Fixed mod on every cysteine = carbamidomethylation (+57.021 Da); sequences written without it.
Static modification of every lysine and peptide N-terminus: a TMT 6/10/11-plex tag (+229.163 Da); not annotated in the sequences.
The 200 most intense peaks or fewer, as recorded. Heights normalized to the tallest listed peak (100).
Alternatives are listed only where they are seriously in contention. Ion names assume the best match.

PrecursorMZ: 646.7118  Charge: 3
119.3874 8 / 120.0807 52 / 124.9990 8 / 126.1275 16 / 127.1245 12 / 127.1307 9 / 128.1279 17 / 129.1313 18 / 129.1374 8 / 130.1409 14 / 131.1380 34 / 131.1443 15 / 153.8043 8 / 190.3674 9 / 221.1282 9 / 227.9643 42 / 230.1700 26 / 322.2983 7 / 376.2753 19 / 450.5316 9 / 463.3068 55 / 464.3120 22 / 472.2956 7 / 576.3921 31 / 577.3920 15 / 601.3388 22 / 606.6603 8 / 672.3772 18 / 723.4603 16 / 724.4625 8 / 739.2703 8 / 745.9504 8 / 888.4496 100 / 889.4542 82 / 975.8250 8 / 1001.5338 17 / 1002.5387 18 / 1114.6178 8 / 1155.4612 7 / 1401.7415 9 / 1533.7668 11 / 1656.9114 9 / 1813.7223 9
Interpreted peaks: 376.2753 = y1, 463.3068 = y2, 576.3921 = y3, 723.4603 = y4, 472.2956 = b2, 601.3388 = b3, 672.3772 = b4, 888.4496 = b6, 1001.5338 = b7, 1114.6178 = b8, 120.0807 = immonium F, 230.1700 = intact tag, 126.1275 = reporter, 127.1245 = reporter, 127.1307 = reporter, 128.1279 = reporter, 129.1313 = reporter, 129.1374 = reporter, 130.1409 = reporter, 131.1380 = reporter, 131.1443 = reporter, 464.3120 = y2 isotope, 577.3920 = y3 isotope, 724.4625 = y4 isotope, 889.4542 = b6 isotope, 1002.5387 = b7 isotope
Top hit: IEEATDILTFLSK - high
PTMs: only the fixed ones
Calculated monoisotopic mass: 1937.1127 Da
Precursor mass error: +0.5 ppm
Explained intensity: 79%
Bond coverage: 10 of 12
From protein: Prolyl endopeptidase (Dmel\CG5355, Q9VKW5)
Position in protein: 735-747
Order taken from the database: I1-E2, T5-D6

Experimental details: Sample: Drosophila melanogaster. Sample conditions: material: embryos; time: 18-24 h after egg laying; extract: anti-HA immunoprecipitation; mixed conditions: BRWD3-HA IP and Oregon-R control IP, 3 replicates each. Digested with trypsin. These are HCD spectra acquired on Orbitrap Fusion.